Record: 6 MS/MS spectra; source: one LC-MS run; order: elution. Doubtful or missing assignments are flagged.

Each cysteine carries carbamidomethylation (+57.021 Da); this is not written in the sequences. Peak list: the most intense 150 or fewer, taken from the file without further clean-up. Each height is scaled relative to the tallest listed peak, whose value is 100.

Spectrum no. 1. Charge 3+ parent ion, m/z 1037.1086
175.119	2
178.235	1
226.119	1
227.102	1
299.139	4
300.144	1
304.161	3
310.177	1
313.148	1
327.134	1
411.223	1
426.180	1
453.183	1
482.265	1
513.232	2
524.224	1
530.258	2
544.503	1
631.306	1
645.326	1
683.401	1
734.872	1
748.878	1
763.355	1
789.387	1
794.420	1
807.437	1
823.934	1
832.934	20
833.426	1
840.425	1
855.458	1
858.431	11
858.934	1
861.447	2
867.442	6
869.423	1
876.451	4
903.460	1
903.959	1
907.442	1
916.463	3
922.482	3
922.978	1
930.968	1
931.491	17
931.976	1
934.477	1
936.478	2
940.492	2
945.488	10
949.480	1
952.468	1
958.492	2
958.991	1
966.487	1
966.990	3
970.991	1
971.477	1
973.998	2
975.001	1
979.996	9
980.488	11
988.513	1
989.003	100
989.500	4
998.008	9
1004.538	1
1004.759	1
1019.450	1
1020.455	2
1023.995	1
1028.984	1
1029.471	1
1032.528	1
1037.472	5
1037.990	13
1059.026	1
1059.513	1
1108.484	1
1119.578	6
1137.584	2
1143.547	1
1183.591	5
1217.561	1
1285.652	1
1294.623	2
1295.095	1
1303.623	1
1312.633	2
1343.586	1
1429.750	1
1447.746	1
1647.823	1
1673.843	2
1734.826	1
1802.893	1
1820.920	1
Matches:
1) YYGGGGGGGAAGGGS[+79.9663]PGDKAEGRAS[+79.9663]PLYATYK (45%)
2) YY[+79.9663]GGGGGGGAAGGGSPGDKAEGRAS[+79.9663]PLYATYK (10%)
Assignments, taking the likeliest candidate: y2 at 310.18; y3 at 411.22; y4 at 482.27; y5 at 645.33; y7 at 855.46; y17++ at 952.47; b2 at 327.13; y17-H3PO4++ at 903.46; y23-H3PO4++ at 1143.55; a2 at 299.14; a2 isotope at 300.14; y17-H3PO4++ isotope at 903.96

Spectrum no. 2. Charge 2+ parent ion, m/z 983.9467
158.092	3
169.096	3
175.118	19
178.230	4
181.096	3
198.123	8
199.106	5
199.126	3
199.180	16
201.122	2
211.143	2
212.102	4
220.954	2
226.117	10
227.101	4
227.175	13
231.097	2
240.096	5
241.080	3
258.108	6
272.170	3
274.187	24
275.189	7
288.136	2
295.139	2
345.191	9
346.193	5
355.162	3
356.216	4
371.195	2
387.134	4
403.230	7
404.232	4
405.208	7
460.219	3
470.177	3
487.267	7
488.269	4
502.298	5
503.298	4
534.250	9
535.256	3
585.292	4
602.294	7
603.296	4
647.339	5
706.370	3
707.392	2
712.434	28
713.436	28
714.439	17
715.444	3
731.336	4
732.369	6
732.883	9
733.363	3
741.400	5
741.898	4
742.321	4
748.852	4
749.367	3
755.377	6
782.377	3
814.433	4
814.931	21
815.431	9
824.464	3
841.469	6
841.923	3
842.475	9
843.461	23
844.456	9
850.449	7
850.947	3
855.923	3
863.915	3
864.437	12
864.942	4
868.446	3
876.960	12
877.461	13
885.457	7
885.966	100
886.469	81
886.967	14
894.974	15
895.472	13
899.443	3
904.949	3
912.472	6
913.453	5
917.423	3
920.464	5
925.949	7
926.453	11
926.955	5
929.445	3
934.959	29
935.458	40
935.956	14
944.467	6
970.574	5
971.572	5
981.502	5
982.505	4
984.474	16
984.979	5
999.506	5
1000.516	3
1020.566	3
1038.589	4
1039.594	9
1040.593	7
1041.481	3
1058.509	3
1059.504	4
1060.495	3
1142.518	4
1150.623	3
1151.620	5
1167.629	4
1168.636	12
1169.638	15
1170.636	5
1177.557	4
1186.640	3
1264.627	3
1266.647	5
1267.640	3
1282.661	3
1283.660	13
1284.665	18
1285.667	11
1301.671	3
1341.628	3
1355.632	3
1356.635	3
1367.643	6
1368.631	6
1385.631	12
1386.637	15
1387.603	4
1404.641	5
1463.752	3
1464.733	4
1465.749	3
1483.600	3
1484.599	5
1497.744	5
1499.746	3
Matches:
1) IIEQPECSS[+79.9663]PVIETER (95%)
2) IIEQPECS[+79.9663]SPVIETER (5%)
Modifications: phosphorylation on S9
Bond coverage: 8 of 15
Protein match: AP-4 complex subunit epsilon-1 (Ap4e1, Q80V94)
Assignments, taking the likeliest candidate: y1 at 175.12; y3 at 405.21; y4 at 534.25; y5 at 647.34; y7 at 843.46; y12 at 1483.60; b2 at 227.18; b3 at 356.22; y1-NH3 at 158.09; y8-H3PO4 at 912.47; y9-H3PO4 at 999.51; y12-H3PO4 at 1385.63; a2 at 199.18; p-H3PO4++ at 934.96; y4 isotope at 535.26; y7 isotope at 844.46; p-H3PO4++ isotope at 935.46; p-H3PO4++ 2nd isotope at 935.96; y9-H3PO4 isotope at 1000.52; y12-H3PO4 isotope at 1386.64

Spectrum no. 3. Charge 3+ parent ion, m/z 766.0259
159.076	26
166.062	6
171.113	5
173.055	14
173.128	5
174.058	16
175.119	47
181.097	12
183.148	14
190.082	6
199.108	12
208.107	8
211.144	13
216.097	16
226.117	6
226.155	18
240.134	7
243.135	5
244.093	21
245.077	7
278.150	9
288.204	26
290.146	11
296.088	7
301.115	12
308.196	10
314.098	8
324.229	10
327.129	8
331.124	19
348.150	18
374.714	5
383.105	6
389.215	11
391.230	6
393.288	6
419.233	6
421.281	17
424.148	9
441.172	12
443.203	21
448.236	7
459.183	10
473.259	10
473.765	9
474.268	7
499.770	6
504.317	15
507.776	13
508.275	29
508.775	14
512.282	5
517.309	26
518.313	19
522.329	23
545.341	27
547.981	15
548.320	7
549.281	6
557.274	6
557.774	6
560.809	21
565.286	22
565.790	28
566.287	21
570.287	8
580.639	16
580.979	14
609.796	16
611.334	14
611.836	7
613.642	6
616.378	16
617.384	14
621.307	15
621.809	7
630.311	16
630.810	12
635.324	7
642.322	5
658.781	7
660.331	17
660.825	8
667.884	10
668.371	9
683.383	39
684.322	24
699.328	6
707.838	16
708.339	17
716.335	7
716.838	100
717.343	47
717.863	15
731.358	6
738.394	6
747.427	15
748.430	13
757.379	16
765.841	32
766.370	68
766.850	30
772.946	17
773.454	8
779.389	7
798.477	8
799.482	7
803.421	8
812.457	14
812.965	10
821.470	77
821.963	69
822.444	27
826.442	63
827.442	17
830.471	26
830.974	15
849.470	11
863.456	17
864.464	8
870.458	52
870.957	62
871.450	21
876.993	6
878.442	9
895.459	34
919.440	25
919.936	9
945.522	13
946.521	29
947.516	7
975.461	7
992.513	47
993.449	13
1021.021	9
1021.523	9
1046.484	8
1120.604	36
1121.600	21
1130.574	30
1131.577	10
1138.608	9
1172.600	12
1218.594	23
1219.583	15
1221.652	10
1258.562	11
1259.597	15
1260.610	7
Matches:
1) SAGDQPPLLTPKS[+79.9663]PS[+79.9663]DKELR (99%)
Modifications: phosphorylation on S13 and phosphorylation on S15
Bond coverage: 8 of 19
Protein match: [F-actin]-monooxygenase MICAL3 (Mical3, Q8CJ19)
Assignments: y1 at 175.12; y2 at 288.20; y4 at 545.34; y10++ at 658.78; y15++ at 919.44; b2 at 159.08; b3 at 216.10; b4 at 331.12; b5 at 459.18; y7-H3PO4 at 826.44; y8-H3PO4 at 993.45; y10-H3PO4 at 1218.59; y10-H3PO4++ at 609.80; y15-H3PO4++ at 870.46; b5-H2O at 441.17; int AGD at 244.09; int GDQ at 301.12; int PPL at 308.20; int PLL at 324.23; int PPLL at 421.28; int PPLLT at 522.33; y7-H3PO4 isotope at 827.44; y15-H3PO4++ isotope at 870.96; y15++ isotope at 919.94

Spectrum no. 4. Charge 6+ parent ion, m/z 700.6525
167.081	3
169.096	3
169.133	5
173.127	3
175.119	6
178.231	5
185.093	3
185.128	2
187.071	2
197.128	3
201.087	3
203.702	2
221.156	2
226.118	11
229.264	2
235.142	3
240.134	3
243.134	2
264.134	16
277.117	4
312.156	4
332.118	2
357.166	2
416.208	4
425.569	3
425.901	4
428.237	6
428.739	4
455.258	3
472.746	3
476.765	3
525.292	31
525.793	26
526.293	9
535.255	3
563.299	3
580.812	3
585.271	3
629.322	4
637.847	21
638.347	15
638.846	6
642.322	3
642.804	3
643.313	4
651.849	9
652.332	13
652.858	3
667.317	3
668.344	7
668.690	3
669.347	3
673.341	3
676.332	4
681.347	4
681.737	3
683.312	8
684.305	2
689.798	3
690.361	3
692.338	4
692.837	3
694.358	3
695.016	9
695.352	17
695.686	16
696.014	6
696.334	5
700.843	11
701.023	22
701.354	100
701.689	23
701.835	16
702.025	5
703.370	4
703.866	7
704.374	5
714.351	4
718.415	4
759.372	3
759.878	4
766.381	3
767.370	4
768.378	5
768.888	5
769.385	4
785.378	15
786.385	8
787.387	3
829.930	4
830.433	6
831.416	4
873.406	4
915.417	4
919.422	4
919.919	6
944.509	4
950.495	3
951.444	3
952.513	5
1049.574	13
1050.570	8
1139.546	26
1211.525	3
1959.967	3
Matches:
1) GSGEKPASAPVDDTES[+79.9663]LHSQGEEEFEMPQPPHGHVLHR (20%)
2) GSGEKPASAPVDDTESLHS[+79.9663]QGEEEFEMPQPPHGHVLHR (20%)
3) GSGEKPASAPVDDT[+79.9663]ESLHSQGEEEFEMPQPPHGHVLHR (15%)
Assignments, taking the likeliest candidate: y1 at 175.12; y6 at 718.42; y7++ at 428.24; y8 at 952.51; y8++ at 476.77; y9 at 1049.57; y9++ at 525.29; y11++ at 637.85; y11+++ at 425.57; y12++ at 703.37; b8 at 714.35; b9 at 785.38; y10-NH3++ at 580.81; y13-NH3++ at 759.37; b8-H2O at 696.33; b9-H2O at 767.37; int PVD at 312.16; y11+++ isotope at 425.90; y7++ isotope at 428.74; y9++ isotope at 525.79; y9++ 2nd isotope at 526.29; y11++ isotope at 638.35; y11++ 2nd isotope at 638.85; y13-NH3++ isotope at 759.88; b9 isotope at 786.39; b9 2nd isotope at 787.39; y9 isotope at 1050.57

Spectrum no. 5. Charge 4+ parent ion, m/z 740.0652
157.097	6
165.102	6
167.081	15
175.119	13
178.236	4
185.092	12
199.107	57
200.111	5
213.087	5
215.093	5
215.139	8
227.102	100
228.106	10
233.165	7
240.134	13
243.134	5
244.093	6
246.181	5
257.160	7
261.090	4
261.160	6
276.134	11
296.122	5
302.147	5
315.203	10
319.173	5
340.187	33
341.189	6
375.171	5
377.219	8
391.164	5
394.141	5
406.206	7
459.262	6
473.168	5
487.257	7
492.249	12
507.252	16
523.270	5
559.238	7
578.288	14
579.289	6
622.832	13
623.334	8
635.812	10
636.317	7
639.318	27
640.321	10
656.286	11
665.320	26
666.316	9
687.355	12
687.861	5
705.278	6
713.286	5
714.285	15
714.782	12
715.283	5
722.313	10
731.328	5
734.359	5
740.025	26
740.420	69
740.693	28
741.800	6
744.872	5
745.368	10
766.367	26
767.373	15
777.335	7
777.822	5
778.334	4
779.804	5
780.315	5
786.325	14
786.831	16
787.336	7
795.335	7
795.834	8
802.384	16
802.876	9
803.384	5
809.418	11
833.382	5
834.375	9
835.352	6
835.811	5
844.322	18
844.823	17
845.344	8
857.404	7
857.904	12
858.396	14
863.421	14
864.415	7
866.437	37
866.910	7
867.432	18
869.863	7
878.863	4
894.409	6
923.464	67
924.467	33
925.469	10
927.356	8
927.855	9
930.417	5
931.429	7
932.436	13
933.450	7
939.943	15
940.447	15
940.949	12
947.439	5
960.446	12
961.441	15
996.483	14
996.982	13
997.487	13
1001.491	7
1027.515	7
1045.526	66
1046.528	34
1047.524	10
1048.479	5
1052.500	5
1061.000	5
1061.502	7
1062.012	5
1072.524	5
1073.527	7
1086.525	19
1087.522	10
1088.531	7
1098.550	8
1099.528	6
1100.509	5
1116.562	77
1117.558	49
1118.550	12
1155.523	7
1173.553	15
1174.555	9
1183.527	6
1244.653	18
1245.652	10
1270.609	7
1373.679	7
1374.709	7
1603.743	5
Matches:
1) MKDSENKGASS[+79.9663]PDMEPSYGGGLFDMVK (70%)
2) MKDSENKGAS[+79.9663]SPDMEPSYGGGLFDMVK (30%)
Protein match: Auxilin (Dnajc6, Q80TZ3)
Assignments, taking the likeliest candidate: y2 at 246.18; y3 at 377.22; y4 at 492.25; y5 at 639.32; y7 at 809.42; y8 at 866.44; y9 at 923.46; y10 at 1086.53; y11 at 1173.55; y12 at 1270.61; y12++ at 635.81; b3 at 375.17; b5++ at 296.12; b6 at 705.28; b7 at 833.38; b9 at 961.44; b10 at 1048.48; b13++ at 714.29; b14++ at 779.80; b15++ at 844.32; y11-H2O++ at 578.29; b15-H3PO4++ at 795.34; b15-NH3++ at 835.81; b17-H2O++ at 927.36; a9 at 933.45; int KGA at 257.16; int FDM at 394.14; int PDME at 473.17; y12++ isotope at 636.32; y5 isotope at 640.32; b13++ isotope at 714.78; b13++ 2nd isotope at 715.28; b15-H3PO4++ isotope at 795.83; b15++ isotope at 844.82; y8 isotope at 867.43; y9 isotope at 924.47; y9 2nd isotope at 925.47; b17-H2O++ isotope at 927.86; y10 isotope at 1087.52; y10 2nd isotope at 1088.53; y11 isotope at 1174.56

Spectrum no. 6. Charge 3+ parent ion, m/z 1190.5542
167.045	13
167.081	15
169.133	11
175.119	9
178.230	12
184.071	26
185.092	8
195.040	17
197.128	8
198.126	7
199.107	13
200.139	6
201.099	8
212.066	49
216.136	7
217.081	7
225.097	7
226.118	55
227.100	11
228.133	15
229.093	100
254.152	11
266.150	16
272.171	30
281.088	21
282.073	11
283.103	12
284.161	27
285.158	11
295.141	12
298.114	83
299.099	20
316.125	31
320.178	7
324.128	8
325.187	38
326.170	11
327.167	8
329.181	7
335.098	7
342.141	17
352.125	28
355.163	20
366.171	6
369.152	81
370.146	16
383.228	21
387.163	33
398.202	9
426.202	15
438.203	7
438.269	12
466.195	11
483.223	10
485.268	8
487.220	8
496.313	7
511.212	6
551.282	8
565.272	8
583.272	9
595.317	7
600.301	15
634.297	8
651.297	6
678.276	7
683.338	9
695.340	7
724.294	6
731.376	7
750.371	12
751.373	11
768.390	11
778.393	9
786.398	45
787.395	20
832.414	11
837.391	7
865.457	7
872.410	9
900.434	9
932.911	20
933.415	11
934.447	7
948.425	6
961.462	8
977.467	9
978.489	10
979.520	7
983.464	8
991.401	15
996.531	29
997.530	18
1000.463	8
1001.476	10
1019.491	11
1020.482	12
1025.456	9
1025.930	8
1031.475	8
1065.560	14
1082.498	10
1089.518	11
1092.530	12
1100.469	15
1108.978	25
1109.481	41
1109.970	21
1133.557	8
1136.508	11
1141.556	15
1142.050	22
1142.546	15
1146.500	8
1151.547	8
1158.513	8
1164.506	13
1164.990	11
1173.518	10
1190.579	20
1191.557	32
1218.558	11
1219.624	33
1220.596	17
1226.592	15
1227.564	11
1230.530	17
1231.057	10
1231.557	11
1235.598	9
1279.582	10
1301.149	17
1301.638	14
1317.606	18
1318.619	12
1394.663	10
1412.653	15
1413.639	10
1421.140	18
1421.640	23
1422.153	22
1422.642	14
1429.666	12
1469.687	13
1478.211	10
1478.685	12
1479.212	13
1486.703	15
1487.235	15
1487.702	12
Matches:
1) NNSAIDSGINLTTDTSKSATSSSPGS[+79.9663]PIHSLETSL (90%)
Modifications: phosphorylation on S26
Bond coverage: 9 of 34
Protein match: Plasma membrane calcium-transporting ATPase 2 (Atp2b2, Q9R0K7)
Assignments: y3 at 320.18; y7 at 786.40; y9 at 996.53; y12 at 1317.61; y19++ at 983.46; b2 at 229.09; b3 at 316.13; b4 at 387.16; b9 at 872.41; y7-H2O at 768.39; y10-H3PO4 at 1065.56; y12-H3PO4 at 1219.62; y29-NH3++ at 1469.69; b2-NH3 at 212.07; b3-H2O at 298.11; b3-NH3 at 299.10; b4-H2O at 369.15; b5-NH3 at 483.22; b21-NH3++ at 1031.48; a2 at 201.10; int GIN at 285.16; int NLT at 329.18; y7 isotope at 787.40; y9 isotope at 997.53; y12 isotope at 1318.62

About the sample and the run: The material is from Mus musculus. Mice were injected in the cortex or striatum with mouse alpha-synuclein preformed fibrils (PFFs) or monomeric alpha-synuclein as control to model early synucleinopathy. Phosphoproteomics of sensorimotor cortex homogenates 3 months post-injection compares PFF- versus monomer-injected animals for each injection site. Proteolysis: trypsin. The spectra come from Orbitrap Fusion Lumos, and fragmentation was by HCD.